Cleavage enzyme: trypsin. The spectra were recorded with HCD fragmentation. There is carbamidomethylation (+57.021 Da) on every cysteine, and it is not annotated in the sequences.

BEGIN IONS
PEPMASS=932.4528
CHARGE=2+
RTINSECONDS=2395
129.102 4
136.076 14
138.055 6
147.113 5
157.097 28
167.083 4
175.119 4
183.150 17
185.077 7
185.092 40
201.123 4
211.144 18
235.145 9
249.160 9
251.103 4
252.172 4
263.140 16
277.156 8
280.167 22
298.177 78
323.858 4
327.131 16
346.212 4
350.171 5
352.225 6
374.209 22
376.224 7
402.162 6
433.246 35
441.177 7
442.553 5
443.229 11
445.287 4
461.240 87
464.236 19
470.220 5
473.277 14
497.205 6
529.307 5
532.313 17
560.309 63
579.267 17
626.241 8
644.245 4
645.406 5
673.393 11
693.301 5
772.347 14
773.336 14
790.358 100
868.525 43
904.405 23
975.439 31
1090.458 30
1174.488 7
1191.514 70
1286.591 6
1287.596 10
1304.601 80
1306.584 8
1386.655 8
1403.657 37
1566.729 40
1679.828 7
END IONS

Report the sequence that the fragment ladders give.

The neutral mass is 1862.891 Da for the 2+ precursor at m/z 932.4528.

Take water plus a proton (19.018) as the start and read the y series from the C-terminus:
y1 147.113: +128.095 = K
y 464.236: +317.123 = a gap that could be M + W
y 579.267: +115.031 = D
y 693.301: +114.034 = N
y 790.358: +97.057 = P
y 904.405: +114.047 = N
y 975.439: +71.034 = A
y 1090.458: +115.019 = D
y 1191.514: +101.056 = T
y 1304.601: +113.087 = L/I
y 1403.657: +99.056 = V
y 1566.729: +163.072 = Y
y 1679.828: +113.099 = L/I
Between the last y ion and the whole peptide (MH+): 184.07 = a gap that could be P + S

b series, N-terminal end first, starting from the mass of a proton (1.007):
b2 185.092: +184.085 = a gap that could be P + S
b3 298.177: +113.085 = L/I
b4 461.240: +163.063 = Y
b5 560.309: +99.069 = V
b6 673.393: +113.084 = L/I

These steps get as far as {184.085}LYVLTDANPND{317.123}K, leaving the gaps open. L is written for L/I.

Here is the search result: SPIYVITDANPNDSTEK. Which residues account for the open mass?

184.085: SP, 184.085 by calculation
317.123: STE, 317.122 by calculation
Total: 1862.890 Da calculated, 1862.891 Da from the precursor.

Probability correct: 99%
Labelled peaks:
790.358  y7
461.240  b4
1304.601  y12
298.177  b3
1191.514  y11
560.309  b5
185.092  b2
1566.729  y14
1403.657  y13
433.246  a4
975.439  y9
1090.458  y10
157.097  a2
904.405  y8
280.167  b3-H2O
374.209  int PIY
464.236  y4
211.144  int PI
532.313  a5
579.267  y5
183.150  int PI-CO
263.140  int YV
327.131  int PND
772.347  y7-H2O
473.277  int PIYV
136.076  imm Y
773.336  y7-NH3
443.229  b4-H2O
673.393  b6
235.145  int YV-CO
249.160  int IY-CO
277.156  int IY
1174.488  y11-NH3
376.224  int IYV
1679.828  y15
1286.591  y12-H2O
402.162  int TDAN
147.113  y1
693.301  y6
129.102  y1-H2O
167.083  b2-H2O